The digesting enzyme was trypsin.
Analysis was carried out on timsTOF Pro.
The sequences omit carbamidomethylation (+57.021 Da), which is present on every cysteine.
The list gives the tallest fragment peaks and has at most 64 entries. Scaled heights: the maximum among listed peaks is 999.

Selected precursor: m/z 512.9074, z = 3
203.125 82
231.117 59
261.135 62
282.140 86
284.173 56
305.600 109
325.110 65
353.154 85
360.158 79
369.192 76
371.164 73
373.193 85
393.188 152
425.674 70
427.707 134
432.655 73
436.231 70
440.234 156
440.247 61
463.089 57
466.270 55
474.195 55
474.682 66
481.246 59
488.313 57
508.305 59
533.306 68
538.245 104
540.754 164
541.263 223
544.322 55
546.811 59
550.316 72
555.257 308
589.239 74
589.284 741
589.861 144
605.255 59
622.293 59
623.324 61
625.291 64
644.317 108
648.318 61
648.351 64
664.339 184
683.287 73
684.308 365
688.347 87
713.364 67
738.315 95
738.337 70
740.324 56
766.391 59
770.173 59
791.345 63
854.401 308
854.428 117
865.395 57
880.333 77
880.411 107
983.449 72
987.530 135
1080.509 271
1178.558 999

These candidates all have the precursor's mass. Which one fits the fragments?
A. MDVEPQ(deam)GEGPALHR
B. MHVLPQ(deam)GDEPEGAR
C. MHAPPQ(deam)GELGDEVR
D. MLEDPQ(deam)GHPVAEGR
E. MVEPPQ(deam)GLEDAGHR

E, that is, MVEPPQ(deam)GLEDAGHR.

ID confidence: 99%
Fragment ions:
369.192: y3
440.234: y4
555.257: y5
684.308: y6
854.401: y8
427.707: y8^2
983.449: y9
1080.509: y10
540.754: y10^2
589.284: y11^2
393.188: y11^3
231.117: b2
360.158: b3
740.324: b7
538.245: y5-17
203.125: a2